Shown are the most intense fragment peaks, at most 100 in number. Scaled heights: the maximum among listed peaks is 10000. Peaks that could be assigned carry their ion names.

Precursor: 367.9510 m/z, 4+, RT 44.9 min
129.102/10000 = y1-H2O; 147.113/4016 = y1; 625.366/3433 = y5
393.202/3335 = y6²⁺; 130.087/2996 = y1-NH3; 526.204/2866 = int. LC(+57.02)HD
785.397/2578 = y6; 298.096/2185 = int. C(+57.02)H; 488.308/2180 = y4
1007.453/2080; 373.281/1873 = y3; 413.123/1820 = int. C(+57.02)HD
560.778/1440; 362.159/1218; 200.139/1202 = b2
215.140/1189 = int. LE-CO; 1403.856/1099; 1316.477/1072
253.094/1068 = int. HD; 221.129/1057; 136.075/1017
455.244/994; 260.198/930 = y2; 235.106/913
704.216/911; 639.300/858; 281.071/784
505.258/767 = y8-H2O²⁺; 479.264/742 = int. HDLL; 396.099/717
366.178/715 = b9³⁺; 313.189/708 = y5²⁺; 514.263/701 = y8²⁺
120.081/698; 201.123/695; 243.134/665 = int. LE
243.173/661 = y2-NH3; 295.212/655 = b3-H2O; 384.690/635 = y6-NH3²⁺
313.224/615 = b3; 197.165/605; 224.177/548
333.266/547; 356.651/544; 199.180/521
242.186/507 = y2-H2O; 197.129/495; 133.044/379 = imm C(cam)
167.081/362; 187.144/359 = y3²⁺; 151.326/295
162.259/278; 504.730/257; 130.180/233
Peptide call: AKLEELC(+57.02)HDLLK (almost certain, 99%)
PTMs: carbamidomethylation on C7
Precursor error: -0.4 ppm
Intensity explained: 71%
Backbone bonds with an ion: 9 of 11
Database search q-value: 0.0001
Source protein: Heat shock protein 70 (PF3D7_1134000, Q8II24)

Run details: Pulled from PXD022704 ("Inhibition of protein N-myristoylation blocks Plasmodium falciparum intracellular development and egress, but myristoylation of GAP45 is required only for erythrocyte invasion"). Sample origin: Plasmodium falciparum 3D7. Sample details: strain: 3D7; material: schizont-stage parasites (saponin-lysed infected erythrocytes); treatment: vehicle (DMSO); time: 11 hours labelling, 34 to 45 hours post-invasion; medium: RPMI 1640 with Albumax II; extract: YnMyr-labelled proteins, neutravidin enriched. Enzyme: trypsin. Spectrometer: Q Exactive.